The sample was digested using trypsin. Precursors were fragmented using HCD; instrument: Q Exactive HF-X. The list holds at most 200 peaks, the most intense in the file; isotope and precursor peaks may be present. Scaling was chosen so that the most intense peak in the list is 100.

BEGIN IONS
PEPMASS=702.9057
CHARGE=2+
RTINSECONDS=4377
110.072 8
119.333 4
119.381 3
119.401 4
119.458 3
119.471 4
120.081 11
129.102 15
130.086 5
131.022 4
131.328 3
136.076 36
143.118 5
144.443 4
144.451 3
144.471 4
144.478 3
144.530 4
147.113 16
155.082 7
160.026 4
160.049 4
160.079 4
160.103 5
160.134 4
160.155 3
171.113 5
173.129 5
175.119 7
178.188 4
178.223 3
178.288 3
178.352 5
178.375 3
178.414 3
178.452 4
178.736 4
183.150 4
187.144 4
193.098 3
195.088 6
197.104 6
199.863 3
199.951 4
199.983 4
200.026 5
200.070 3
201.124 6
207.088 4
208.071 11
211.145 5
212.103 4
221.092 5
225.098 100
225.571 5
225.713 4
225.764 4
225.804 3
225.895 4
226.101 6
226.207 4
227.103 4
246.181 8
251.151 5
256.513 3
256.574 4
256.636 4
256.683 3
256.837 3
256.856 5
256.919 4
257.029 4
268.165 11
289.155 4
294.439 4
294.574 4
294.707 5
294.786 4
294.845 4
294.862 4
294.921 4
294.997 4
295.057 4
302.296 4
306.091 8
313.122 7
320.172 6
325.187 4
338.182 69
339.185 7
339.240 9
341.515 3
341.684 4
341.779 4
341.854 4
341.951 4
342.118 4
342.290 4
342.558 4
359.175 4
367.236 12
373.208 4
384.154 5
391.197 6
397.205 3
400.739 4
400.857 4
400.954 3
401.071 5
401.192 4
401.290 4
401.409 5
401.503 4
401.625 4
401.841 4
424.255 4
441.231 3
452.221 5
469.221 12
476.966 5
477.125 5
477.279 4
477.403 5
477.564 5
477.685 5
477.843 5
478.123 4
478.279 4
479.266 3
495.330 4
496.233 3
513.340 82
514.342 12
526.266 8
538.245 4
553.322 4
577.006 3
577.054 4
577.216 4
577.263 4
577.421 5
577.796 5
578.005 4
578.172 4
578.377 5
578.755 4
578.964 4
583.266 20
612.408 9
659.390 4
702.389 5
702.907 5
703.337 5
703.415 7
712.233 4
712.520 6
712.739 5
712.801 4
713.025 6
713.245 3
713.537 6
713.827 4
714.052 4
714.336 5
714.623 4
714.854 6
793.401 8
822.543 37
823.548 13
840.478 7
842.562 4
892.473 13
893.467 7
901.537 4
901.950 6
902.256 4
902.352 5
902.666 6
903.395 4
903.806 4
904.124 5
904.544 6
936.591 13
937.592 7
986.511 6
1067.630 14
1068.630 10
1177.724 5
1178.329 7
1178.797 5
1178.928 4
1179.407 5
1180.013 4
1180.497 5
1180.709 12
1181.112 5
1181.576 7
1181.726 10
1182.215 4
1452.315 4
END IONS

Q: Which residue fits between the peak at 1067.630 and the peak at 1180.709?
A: The spacing comes out at 113.079. That corresponds to leucine or isoleucine (L/I), residue mass 113.084.

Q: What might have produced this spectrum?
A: SHLMNPIVPGLVK
Confidence: 0.99
Competing matches: none close

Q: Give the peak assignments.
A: {"225.098": "b2", "513.340": "y5", "338.182": "b3", "822.543": "y8", "583.266": "b5", "147.113": "y1", "129.102": "y1-H2O", "1067.630": "y10", "892.473": "b8", "936.591": "y9", "823.548": "y8 isotope", "514.342": "y5 isotope", "469.221": "b4", "1180.709": "y11", "367.236": "internal IVPG", "268.165": "internal PGL", "1068.630": "y10 isotope", "612.408": "y6", "110.072": "imm. H", "246.181": "y2", "793.401": "b7", "703.415": "parent(2+) isotope", "339.185": "b3 isotope", "937.592": "y9 isotope", "155.082": "internal PG", "197.104": "a2", "320.172": "b3-H2O", "171.113": "internal GL", "143.118": "internal GL-CO", "702.907": "parent(2+)", "130.086": "y1-NH3", "251.151": "internal HL", "211.145": "internal PI", "359.175": "internal LMN", "207.088": "b2-H2O", "659.390": "y12(2+)", "212.103": "internal NP", "325.187": "internal NPI", "424.255": "internal NPIV", "183.150": "internal PI-CO", "397.205": "b7(2+)", "496.233": "internal HLMN", "441.231": "a4"}

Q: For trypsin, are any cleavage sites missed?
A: Missed sites: 0.

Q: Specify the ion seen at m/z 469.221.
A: The signal at m/z 469.221 is annotated b4: the first 4 residues (SHLM), charge 1+.